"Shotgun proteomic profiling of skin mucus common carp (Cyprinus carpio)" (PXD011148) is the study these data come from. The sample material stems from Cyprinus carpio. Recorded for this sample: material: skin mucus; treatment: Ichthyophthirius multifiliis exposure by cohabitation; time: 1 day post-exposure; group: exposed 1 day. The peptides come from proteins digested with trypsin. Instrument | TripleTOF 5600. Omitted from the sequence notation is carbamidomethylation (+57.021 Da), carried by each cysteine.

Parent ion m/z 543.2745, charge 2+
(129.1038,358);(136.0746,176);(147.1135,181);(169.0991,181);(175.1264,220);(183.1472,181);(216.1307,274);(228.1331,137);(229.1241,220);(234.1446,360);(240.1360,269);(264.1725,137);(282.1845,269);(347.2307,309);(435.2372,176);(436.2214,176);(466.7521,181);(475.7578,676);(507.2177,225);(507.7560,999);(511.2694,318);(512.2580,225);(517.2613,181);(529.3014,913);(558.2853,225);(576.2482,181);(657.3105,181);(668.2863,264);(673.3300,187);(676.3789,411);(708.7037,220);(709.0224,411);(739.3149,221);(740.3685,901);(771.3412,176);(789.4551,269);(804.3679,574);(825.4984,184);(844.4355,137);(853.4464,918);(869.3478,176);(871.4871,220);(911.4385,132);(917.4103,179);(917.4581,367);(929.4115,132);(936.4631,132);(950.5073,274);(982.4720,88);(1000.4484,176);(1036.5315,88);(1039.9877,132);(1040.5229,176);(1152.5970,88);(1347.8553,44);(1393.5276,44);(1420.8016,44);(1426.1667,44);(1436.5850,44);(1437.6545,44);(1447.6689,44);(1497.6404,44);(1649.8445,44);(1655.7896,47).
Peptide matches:
1) APLM[Oxidation]M[Oxidation]YISK: 99%
Theoretical neutral mass: 1084.5297 Da
Share of listed intensity explained: 44%
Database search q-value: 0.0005
Precursor neutral mass: 1084.534 Da
Interpreted peaks:
| m/z | ion |
|---|---|
| 129.1038 | y1-H2O |
| 136.0746 | immonium Y |
| 147.1135 | y1 |
| 169.0991 | b2 |
| 216.1307 | y2-H2O |
| 234.1446 | y2 |
| 264.1725 | b3-H2O |
| 282.1845 | b3 |
| 347.2307 | y3 |
| 475.7578 | y8-CH4SO^2 |
| 507.7560 | y8^2 |
| 512.2580 | b5-CH4SO |
| 576.2482 | b5 |
| 668.2863 | int. PLM[Oxidation]M[Oxidation]Y |
| 739.3149 | b6 |
| 740.3685 | y6-CH4SO |
| 804.3679 | y6 |
| 917.4581 | y7 |
| 950.5073 | y8-CH4SO |